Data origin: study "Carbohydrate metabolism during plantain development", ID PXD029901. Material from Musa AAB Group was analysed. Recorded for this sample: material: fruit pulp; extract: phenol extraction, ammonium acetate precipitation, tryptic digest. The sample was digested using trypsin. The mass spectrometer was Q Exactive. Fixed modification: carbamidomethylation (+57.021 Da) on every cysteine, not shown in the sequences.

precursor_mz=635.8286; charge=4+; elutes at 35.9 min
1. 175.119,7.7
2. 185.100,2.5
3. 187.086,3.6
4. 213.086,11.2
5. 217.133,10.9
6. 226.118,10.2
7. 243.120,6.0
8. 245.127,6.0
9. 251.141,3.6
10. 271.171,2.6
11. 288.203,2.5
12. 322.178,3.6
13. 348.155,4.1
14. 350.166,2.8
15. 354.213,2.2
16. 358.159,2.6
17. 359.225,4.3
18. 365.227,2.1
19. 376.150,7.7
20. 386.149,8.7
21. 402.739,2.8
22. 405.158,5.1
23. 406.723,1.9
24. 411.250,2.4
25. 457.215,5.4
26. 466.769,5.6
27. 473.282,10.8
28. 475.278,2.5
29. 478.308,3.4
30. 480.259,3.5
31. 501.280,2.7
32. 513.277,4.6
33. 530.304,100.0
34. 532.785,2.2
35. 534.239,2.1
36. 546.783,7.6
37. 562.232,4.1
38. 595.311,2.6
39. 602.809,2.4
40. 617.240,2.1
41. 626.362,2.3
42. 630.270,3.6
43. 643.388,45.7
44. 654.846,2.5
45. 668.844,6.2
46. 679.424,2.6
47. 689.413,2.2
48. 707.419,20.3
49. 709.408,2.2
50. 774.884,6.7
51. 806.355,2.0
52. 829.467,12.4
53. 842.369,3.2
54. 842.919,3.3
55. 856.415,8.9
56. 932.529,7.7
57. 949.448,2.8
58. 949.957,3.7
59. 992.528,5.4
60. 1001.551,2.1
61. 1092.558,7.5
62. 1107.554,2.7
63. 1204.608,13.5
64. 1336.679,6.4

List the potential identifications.
  KVHLSAAPQCPFPDYWLGNALR (secure)

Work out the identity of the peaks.
y5 (530.304); y6 (643.388); b7 (707.419); y10 (1204.608); y7 (829.467); int(PD) (213.086); int(PF-CO) (217.133); y4 (473.282); int(PQ) (226.118); b15^2 (856.415); int(PQC) (386.149); int(PDY) (376.150); b9 (932.529); y1 (175.119); b10^2 (546.783); b10 (1092.558); b14^2 (774.884); b12 (1336.679); b12^2 (668.844); int(PF) (245.127); b9^2 (466.769); y8 (992.528); int(CPF) (405.158); y5-NH3 (513.277); int(PDYW) (562.232); b16^2 13C (949.957); int(PQCPF) (630.270); b4 (478.308); b16^2 (949.448); b8^2 (402.739); y9 (1107.554); a7 (679.424); b11^2 (595.311); y2 (288.203); y10^2 (602.809); y6-NH3 (626.362); b7^2 (354.213); b7-H2O (689.413); b3 (365.227); y7-NH3^2 (406.723)

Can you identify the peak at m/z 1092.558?
Identity of m/z 1092.558: b10 - the first 10 residues (KVHLSAAPQC), charge 1+.

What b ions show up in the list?
b3, b4, b7, b8, b9, b10, b11, b12, b14, b15 and b16.

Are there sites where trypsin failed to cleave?
Yes, 1: after K1.